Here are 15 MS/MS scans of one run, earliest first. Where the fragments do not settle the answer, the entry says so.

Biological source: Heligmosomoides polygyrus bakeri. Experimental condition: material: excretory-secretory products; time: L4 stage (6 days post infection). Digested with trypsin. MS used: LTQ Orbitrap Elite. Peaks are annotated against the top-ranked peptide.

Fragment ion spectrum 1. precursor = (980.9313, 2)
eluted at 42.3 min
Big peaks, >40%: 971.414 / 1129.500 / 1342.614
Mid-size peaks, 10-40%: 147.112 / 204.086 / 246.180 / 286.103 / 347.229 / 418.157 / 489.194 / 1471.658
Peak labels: y1 +K (147.112); y2 +V (246.180); y3 +T (347.229); y9 (1129.500); y11 +NV (1342.614); y12 +E (1471.658); b4 (418.157); b5 +A (489.194); b3-H2O (286.103); prec-H2O 2+ (971.414)
Top hit: SSENAENVEEHEEETVK isolated at M+1, probability 90%

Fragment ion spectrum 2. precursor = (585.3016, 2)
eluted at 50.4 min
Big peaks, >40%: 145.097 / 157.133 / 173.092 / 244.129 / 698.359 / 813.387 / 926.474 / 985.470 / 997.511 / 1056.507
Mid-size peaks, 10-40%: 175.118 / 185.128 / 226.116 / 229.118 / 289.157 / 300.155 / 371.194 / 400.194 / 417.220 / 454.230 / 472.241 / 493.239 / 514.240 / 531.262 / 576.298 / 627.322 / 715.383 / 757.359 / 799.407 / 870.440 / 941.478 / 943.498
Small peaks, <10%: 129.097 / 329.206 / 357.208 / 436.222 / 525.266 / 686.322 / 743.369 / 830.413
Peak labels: no ion series assigned
Top hit: unassigned

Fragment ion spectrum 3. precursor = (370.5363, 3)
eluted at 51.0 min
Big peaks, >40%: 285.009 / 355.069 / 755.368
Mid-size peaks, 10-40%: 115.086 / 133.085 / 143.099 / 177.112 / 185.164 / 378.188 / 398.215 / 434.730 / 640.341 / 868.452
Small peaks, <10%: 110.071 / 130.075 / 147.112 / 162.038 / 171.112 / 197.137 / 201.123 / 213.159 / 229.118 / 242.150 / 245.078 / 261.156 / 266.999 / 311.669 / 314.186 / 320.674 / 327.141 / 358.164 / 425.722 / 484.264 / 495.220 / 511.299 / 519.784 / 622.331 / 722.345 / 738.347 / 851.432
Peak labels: y1 +K (147.112); y2 +N (261.156); y3 +H (398.215); y4 +L (511.299); y5 +E (640.341); y5 2+ (320.674); y6 +D (755.368); y6 2+ (378.188); y7 +L (868.452); y7 2+ (434.730); y8 2+ +V (484.264); y9 2+ +A (519.784); b3 +AAV (242.150); y5-H2O (622.331); y5-H2O 2+ (311.669); y6-NH3 (738.347); y7-NH3 (851.432); y7-H2O 2+ (425.722); a2 (115.086); internal-AV (171.112); internal-VL-CO (185.164); internal-LD-CO (201.123); internal-VL (213.159); internal-LD (229.118); internal-DE (245.078); internal-LDE (358.164); internal-DELH (495.220); immonium H (110.071)
Top hit: AAVLDELHNK, probability 99%

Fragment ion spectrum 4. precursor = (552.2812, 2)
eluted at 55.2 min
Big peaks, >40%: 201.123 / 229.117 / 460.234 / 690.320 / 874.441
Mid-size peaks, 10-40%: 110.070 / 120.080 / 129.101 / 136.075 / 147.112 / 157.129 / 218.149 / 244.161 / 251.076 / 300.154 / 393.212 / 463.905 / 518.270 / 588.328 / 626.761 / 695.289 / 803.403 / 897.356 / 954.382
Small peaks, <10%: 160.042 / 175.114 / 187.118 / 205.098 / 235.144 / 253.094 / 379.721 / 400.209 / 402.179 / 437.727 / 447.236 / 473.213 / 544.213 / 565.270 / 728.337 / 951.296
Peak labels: y1 +K (147.112); y3 +HY (447.236); y4 +A (518.270); y6 +GD (690.320); y7 +I (803.403); y8 +A (874.441); y8 2+ (437.727); b2 +DI (229.117); b3 +A (300.154); y1-H2O (129.101); a2 (201.123); immonium H (110.070); immonium Y (136.075)
Top hit: DIAIGDAHYK isolated at M+1, probability 99%

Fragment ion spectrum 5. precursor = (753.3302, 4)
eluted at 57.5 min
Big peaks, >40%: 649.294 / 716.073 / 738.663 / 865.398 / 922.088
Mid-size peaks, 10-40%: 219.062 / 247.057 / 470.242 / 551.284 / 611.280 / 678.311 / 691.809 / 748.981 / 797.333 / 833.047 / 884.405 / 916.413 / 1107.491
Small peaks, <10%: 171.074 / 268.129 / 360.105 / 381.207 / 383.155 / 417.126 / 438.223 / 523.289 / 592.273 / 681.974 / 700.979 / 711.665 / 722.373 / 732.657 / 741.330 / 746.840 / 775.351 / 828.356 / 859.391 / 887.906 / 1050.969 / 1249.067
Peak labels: y9 2+ (470.242); y13 2+ (678.311); y14 2+ +H (746.840); y15 2+ +G (775.351); y17 2+ +PQ (887.906); y17 3+ (592.273); y18 2+ +G (916.413); y18 3+ (611.280); y20 3+ +PD (681.974); y21 2+ +G (1050.969); y21 3+ (700.979); y22 2+ +P(+15.99) (1107.491); y22 3+ (738.663); y25 2+ +P(+15.99)GL (1249.067); y25 3+ (833.047); y26 3+ +P (865.398); y27 3+ +G (884.405); y28 3+ +P(+15.99) (922.088); b2 +C(+45.99)P (247.057); b3 +P(+15.99) (360.105); b4 +G (417.126); b8 (797.333); b17 2+ (828.356); a2 (219.062); internal-PP(+15.99)G (268.129); internal-P(+15.99)GPD (383.155); internal-P(+15.99)GPP(+15.99)GL (551.284)
Top hit: C(+45.99)PP(+15.99)GPP(+15.99)GLP(+15.99)GPDGPQGHP(+15.99)GMDGRP(+15.99)GNP(+15.99)GPR, probability 30%

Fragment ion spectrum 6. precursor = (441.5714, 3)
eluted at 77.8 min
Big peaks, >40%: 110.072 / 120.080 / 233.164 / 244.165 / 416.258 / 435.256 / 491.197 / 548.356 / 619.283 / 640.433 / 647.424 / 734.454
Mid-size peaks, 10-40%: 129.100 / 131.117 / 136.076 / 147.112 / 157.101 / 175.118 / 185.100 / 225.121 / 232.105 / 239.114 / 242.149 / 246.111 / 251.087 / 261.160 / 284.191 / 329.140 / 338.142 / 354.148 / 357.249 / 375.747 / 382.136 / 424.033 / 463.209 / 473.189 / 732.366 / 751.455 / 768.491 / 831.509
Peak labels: y1 +R (175.118); y4 +LLF (548.356); y5 +V (647.424); y6 +S (734.454); y7 +P (831.509); y7 2+ (416.258); b2 +HT (239.114); b4 +DH (491.197); b6 2+ +PS (338.142); b4-H2O (473.189); b6-H2O 2+ (329.140); immonium H (110.072); immonium F (120.080)
Top hit: HTDHPSVLLFR isolated at M+1, probability 99%

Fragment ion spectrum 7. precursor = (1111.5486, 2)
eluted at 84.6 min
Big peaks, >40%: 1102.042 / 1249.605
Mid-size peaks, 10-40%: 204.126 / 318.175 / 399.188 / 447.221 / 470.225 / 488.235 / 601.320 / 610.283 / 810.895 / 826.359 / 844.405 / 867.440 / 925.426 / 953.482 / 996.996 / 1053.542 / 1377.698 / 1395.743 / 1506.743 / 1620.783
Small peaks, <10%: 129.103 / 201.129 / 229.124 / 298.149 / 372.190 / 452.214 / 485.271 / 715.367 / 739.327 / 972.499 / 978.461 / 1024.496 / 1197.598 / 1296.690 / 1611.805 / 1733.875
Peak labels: y3 +NGK (318.175); y4 +E (447.221); y5 +Y (610.283); y6 +E (739.327); y7 +S (826.359); y8 +V (925.426); y9 +V (1024.496); y11 +PQ (1249.605); y12 +K (1377.698); y13 +E (1506.743); y14 +N (1620.783); y14 2+ (810.895); y15 +I (1733.875); y15 2+ (867.440); y17 2+ +TA (953.482); y18 2+ +S (996.996); y19 2+ +L (1053.542); b5 (488.235); b6 +I (601.320); b7 +N (715.367); b8 +E (844.405); b9 +K (972.499); b11 +PQ (1197.598); b12 +V (1296.690); b13 +V (1395.743); b15 +SE (1611.805); y1-H2O (129.103); b4-H2O (399.188); b5-H2O (470.225); prec-H2O 2+ (1102.042); internal-NEK (372.190); internal-INEK (485.271)
Top hit: DLSTAINEKPQVVSEYENGK isolated at M+1, probability 90%

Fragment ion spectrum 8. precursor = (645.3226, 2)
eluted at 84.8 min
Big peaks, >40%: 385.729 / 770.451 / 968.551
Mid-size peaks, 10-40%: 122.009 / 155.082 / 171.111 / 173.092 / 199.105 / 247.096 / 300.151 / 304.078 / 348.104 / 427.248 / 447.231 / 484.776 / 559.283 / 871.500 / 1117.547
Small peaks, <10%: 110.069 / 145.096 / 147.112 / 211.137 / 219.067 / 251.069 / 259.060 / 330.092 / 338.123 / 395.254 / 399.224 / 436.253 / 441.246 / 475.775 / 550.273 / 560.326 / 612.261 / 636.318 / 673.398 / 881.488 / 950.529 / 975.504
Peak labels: y4 (447.231); y6 +LI (673.398); y7 +P (770.451); y7 2+ (385.729); y8 +T (871.500); y8 2+ (436.253); y9 +P (968.551); y9 2+ (484.776); y10 +C(+45.99) (1117.547); y10 2+ (559.283); b2 +AT (173.092); y8-H2O 2+ (427.248); y9-H2O 2+ (475.775); y10-H2O 2+ (550.273); b2-H2O (155.082); b3-H2O (304.078); a2 (145.096); prec-H2O 2+ (636.318); internal-TC(+45.99)P-H2O (330.092); internal-TC(+45.99)P (348.104)
Top hit: ATC(+45.99)PTPLIQSGR, probability 99%

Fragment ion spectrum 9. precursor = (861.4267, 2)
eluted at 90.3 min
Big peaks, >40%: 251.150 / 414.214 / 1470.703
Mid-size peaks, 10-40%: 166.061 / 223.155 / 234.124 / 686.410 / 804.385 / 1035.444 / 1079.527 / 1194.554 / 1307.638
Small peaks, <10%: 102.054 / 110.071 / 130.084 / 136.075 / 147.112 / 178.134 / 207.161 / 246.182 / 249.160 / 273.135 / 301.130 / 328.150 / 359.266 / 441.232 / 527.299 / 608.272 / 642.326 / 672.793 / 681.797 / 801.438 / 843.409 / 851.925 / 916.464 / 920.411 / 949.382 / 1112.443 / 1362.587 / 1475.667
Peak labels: y1 +K (147.112); y2 +V (246.182); y10 (1194.554); y11 +I (1307.638); b2 +HY (301.130); b3 +L (414.214); b4 +I (527.299); b12 (1475.667); y1-NH3 (130.084); a2 (273.135); prec-H2O 2+ (851.925); immonium E (102.054); immonium H (110.071); immonium Y (136.075)
Top hit: HYLIEEKLC(+45.99)ENGVK isolated at M+1, probability 70%

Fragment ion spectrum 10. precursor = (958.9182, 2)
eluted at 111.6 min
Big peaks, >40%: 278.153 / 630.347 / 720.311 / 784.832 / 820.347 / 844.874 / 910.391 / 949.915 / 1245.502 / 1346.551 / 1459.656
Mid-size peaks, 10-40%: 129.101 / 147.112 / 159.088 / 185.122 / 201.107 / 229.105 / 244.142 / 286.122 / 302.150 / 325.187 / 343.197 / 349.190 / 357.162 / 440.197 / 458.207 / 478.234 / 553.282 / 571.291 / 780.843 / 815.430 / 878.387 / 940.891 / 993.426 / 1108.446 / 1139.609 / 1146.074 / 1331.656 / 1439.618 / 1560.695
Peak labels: y1 +K (147.112); y2 +M (278.153); y3 +A (349.190); y4 +E (478.234); y8 (878.387); y9 +D (993.426); y10 +D (1108.446); y11 +H (1245.502); y12 +T (1346.551); y13 +I (1459.656); y14 +T (1560.695); y14 2+ (780.843); y16 2+ +GA (844.874); y17 2+ +M (910.391); b2 +PM (229.105); b3 +G (286.122); b4 +A (357.162); b5 +T (458.207); b6 +I (571.291); b14 (1439.618); b14 2+ (720.311); b15 2+ +E (784.832); b16 2+ +A (820.347); y1-H2O (129.101); b5-H2O (440.197); b6-H2O (553.282); a2 (201.107); prec-H2O 2+ (949.915); internal-GATI (343.197)
Top hit: PMGATITHDDEAAEEAMK, probability 99%

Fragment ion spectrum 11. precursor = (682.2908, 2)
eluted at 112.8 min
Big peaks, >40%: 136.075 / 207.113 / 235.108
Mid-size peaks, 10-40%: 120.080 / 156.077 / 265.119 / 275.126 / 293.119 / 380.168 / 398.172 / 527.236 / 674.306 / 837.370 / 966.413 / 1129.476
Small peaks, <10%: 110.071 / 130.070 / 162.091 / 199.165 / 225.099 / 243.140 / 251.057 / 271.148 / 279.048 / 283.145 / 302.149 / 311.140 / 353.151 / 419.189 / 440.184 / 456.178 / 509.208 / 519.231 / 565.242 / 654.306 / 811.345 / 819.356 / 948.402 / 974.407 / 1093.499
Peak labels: y1 +H (156.077); y3 +SH (380.168); y4 +F (527.236); y5 +F (674.306); y6 +Y (837.370); y6 2+ (419.189); y7 +E (966.413); y8 +Y (1129.476); y8 2+ (565.242); b2 +SF (235.108); b3 +Y (398.172); y2-H2O (275.126); y6-H2O (819.356); y7-H2O (948.402); b4-H2O (509.208); a2 (207.113); internal-SH (225.099); internal-FY-CO (283.145); internal-FY (311.140); internal-FYE (440.184); internal-YEY (456.178); immonium H (110.071); immonium F (120.080); immonium Y (136.075)
Top hit: SFYEYFFSHH, probability 99%

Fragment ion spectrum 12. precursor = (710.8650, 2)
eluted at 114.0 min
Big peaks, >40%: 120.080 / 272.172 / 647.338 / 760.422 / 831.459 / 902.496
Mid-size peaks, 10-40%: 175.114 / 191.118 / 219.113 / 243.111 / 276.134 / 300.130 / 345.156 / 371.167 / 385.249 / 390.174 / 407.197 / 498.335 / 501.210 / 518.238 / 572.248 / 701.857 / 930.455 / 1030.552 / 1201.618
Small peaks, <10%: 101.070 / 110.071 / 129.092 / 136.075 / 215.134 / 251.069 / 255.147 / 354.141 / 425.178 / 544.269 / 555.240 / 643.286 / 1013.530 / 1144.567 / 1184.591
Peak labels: y2 +PR (272.172); y4 +LI (498.335); y5 +C(+45.99) (647.338); y6 +I (760.422); y7 +A (831.459); y8 +A (902.496); y9 +Q (1030.552); y11 +GN (1201.618); b2 +FA (219.113); b3 +G (276.134); b4 +N (390.174); b5 +Q (518.238); y2-NH3 (255.147); y9-NH3 (1013.530); y11-NH3 (1184.591); b5-NH3 (501.210); b6-NH3 (572.248); b7-NH3 (643.286); a2 (191.118); prec-NH3 2+ (701.857); internal-NQ (243.111); internal-GNQ (300.130); internal-AGNQ (371.167); immonium Q (101.070); immonium F (120.080)
Top hit: FAGNQAAIC(+45.99)LIPR isolated at M+1, probability 99%

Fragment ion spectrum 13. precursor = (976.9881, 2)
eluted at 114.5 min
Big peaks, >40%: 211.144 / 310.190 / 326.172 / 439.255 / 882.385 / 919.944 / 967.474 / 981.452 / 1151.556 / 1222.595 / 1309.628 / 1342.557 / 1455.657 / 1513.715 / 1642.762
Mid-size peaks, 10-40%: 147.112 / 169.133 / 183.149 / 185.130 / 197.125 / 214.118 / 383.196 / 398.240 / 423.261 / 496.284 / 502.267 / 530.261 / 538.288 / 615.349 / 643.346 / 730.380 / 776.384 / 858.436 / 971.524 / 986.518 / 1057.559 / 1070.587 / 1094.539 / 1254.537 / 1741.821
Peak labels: y1 +K (147.112); y3 +IY (423.261); y4 +D (538.288); y7 +NDD (882.385); y8 +V (981.452); y9 +L (1094.539); y10 +G (1151.556); y11 +A (1222.595); y12 +S (1309.628); y14 +GF (1513.715); y15 +E (1642.762); y16 +V (1741.821); y17 2+ +P (919.944); b2 +LP (211.144); b4 +VE (439.255); b6 +GF (643.346); b7 +S (730.380); b9 +AG (858.436); b10 +L (971.524); b11 +V (1070.587); a2 (183.149); a6 (615.349); prec-H2O 2+ (967.474); internal-VN (214.118); internal-PVE (326.172); internal-PVEG (383.196); internal-PVEGF (530.261)
Top hit: LPVEGFSAGLVNDDDIYK isolated at M+1, probability 99%

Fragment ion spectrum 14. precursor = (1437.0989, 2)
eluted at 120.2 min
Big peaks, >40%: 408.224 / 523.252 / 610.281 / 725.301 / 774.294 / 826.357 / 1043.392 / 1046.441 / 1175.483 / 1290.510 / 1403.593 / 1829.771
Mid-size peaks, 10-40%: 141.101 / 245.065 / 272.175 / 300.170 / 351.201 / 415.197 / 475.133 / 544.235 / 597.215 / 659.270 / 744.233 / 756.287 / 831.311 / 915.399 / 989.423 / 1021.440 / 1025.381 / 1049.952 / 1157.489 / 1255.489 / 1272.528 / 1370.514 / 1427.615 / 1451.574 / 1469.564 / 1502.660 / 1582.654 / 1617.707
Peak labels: y3 +GFK (351.201); y4 +G (408.224); y5 +N(+0.98) (523.252); y6 +S (610.281); y7 +D (725.301); y8 +T (826.357); y9 +Y (989.423); y10 +G (1046.441); y11 +E (1175.483); y12 +D (1290.510); y13 +L (1403.593); y14 +V (1502.660); y15 +D (1617.707); y17 +PD (1829.771); y17 2+ (915.399); y19 2+ +PD (1021.440); b2 +LW (300.170); b3 +D (415.197); b4 +E (544.235); b5 +D (659.270); b6 +D (774.294); b7 +G (831.311); b9 +PD (1043.392); b12 +PDD (1370.514); b13 +V (1469.564); b14 +L (1582.654); b6-H2O (756.287); b9-H2O (1025.381); b13-H2O (1451.574); a2 (272.175); internal-DEDD (475.133)
Top hit: LWDEDDGPDPDDVLDEGYTDSN(+0.98)GGFK isolated at M+1, probability 90%

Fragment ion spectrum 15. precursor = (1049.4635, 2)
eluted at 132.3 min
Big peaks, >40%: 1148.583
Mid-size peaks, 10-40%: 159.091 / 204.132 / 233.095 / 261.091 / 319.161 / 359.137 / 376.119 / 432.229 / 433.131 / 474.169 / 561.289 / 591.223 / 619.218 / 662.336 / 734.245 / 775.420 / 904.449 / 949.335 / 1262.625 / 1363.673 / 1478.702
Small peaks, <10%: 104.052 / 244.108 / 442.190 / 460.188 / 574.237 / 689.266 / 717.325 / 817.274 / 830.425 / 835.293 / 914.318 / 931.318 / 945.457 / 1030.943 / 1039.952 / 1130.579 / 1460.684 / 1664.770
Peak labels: y2 +GK (204.132); y3 +D (319.161); y5 +EI (561.289); y6 +T (662.336); y7 +L (775.420); y10 +PFE (1148.583); y11 +N (1262.625); y12 +T (1363.673); y13 +D (1478.702); y14 +W (1664.770); b2 +ME (261.091); b3 +D (376.119); b5 +GW (619.218); b6 +D (734.245); b7 +T (835.293); b8 +N (949.335); y10-H2O (1130.579); y13-H2O (1460.684); b7-H2O (817.274); b8-H2O (931.318); a2 (233.095); a5 (591.223); prec-H2O 2+ (1039.952); internal-GW (244.108); internal-DGW (359.137); immonium M (104.052); immonium W (159.091)
Top hit: MEDGWDTNPFELTEIDGK isolated at M+1, probability 99%